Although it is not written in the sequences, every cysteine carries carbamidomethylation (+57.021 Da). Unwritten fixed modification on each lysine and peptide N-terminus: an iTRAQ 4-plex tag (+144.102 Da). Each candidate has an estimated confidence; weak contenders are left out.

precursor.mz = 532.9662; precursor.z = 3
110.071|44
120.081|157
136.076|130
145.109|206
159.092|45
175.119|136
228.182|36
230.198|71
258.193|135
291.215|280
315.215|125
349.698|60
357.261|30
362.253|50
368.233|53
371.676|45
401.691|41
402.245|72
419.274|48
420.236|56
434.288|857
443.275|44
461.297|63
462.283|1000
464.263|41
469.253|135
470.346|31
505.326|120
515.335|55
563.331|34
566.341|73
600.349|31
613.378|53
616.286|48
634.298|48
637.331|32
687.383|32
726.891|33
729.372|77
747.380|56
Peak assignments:
mz,ion
175.119,y1 +R
637.331,y5
443.275,b3 +ALN
613.378,b5 +LG
136.076,immonium Y
145.109,whole tag
Best candidate: ALNLGYALDYALR [fair]

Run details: Organism of origin: Mus musculus. Experimental condition: material: sperm; itraq mix: Cmtm4 knockout and wild type. Enzymatic digestion was performed using trypsin. The experiment used Q Exactive as its mass spectrometer.